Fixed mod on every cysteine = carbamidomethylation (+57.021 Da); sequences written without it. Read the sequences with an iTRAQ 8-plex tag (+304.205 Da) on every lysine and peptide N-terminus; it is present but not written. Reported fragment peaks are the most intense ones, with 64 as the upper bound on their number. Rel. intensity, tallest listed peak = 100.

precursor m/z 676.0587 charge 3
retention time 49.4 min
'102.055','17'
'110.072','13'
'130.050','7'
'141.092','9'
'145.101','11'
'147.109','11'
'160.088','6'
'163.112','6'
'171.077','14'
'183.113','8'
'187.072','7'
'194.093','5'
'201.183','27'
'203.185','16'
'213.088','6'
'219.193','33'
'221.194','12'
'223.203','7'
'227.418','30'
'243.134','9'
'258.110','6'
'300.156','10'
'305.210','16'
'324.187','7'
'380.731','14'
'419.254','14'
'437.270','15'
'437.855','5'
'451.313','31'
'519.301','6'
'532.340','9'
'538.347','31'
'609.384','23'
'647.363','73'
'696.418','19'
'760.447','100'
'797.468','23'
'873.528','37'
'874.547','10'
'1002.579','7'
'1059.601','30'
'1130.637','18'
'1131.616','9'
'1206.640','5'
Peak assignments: 451.313 -> y1 +K, 538.347 -> y2 +S, 609.384 -> y3 +A, 696.418 -> y4 +S, 797.468 -> y5 +T, 419.254 -> b1 +N, 532.340 -> b2 +L, 647.363 -> b3 +D, 760.447 -> b4 +L, 873.528 -> b5 +L, 1002.579 -> b6 +E, 1059.601 -> b7 +G, 1130.637 -> b8 +A, 187.072 -> int(EG), 243.134 -> int(LE), 258.110 -> int(EGA), 300.156 -> int(LEG), 102.055 -> immonium E, 305.210 -> whole tag
Proposed sequence: NLDLLEGAVTSASK
Conf.: confident, 99%
Monoisotopic mass: 2025.1567 Da
Precursor mass error: -1.2 ppm
Explained intensity: 62%

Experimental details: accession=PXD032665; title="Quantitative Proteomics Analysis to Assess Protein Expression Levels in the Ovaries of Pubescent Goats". Organism of origin: Capra hircus. Sample conditions: strain: Anhui white goat; material: ovary; itraq mix: prepubertal and pubertal ovaries. The peptides result from digestion with trypsin. Data were collected on Q Exactive HF.